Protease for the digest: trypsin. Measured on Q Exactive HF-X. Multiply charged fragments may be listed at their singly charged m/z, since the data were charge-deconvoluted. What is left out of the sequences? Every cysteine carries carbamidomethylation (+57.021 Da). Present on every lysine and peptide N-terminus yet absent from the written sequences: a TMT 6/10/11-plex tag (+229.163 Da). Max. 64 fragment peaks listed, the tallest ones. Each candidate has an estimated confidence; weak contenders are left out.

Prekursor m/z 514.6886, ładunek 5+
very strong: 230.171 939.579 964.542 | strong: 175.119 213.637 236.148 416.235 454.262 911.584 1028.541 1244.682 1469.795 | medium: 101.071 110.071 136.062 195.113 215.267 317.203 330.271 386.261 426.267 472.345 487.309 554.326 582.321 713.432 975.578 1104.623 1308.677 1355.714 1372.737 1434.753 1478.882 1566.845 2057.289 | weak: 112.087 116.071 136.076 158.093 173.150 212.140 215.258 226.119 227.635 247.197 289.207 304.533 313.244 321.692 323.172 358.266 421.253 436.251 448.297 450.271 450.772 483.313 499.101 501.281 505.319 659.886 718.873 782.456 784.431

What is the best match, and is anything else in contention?
SHQKPPQGM(ox)EIKSNER
Confidence in the match: 0.99

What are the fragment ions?
immonium Q (101.07); immonium H (110.07); immonium R-NH3 (112.09); y1-NH3 (158.09); y1 (175.12); b2(2+) (227.64); whole tag (230.17); a1 (289.21); b1 (317.20); int PPQ (323.17); b7(3+) (421.25); a2 (426.27); b2-H2O (436.25); b2 (454.26); a3 (554.33); b3 (582.32); b8(2+) (659.89); y10(2+) (718.87); a4 (911.58); b4 (939.58); y6 (975.58); y7 (1104.62); y9-CH4SO (1244.68); y9 (1308.68); y10-CH4SO (1372.74); y11-CH4SO (1469.80); y12-CH4SO (1566.85)